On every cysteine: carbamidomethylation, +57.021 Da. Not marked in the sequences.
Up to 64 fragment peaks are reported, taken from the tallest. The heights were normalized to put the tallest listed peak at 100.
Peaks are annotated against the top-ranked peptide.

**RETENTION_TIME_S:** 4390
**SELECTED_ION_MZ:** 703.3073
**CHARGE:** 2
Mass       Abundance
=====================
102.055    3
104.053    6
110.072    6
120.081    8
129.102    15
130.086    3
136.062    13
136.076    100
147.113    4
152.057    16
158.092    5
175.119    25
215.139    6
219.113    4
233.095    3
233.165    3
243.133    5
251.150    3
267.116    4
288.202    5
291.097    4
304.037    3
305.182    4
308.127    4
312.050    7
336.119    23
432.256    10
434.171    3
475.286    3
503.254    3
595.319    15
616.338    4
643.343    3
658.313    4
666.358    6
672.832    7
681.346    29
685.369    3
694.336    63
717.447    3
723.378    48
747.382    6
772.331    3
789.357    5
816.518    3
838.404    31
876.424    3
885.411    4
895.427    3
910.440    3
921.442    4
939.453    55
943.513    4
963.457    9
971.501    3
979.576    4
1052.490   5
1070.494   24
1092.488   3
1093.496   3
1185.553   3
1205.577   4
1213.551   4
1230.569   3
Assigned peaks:
m/z 104.053: Imm-M
m/z 136.076: Imm-Y
m/z 158.092: y1-17
m/z 175.119: y1
m/z 233.095: int MT
m/z 288.202: y2
m/z 308.127: a3
m/z 336.119: b3
m/z 432.256: y4
m/z 595.319: y5
m/z 666.358: y6
m/z 723.378: y7
m/z 838.404: y8
m/z 921.442: y9-18
m/z 939.453: y9
m/z 1052.490: y10-18
m/z 1070.494: y10
Call: DGYMTN(deam)GAYGSIR (99%)
PTMs: deamidation on N6 | Formula: C59H88N16O22S | Calculated monoisotopic mass: 1404.5980 Da | Share of listed intensity explained: 55% | Backbone bonds with an ion: 9 of 12 | Protein match: Catalase (katA, A0AAI8ML34) | Position in protein: 367-379 | Measured neutral mass: 1404.600 Da | Stretches of unproven order: D1-Y3, G10-S11

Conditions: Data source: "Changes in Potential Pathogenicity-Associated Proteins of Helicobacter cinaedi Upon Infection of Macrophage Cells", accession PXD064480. Sample origin: Helicobacter cinaedi CCUG 18818 = ATCC BAA-847. Sample details: strain: ATCC BAA-847. Enzyme used for proteolysis: trypsin. For these measurements the instrument was Q Exactive HF.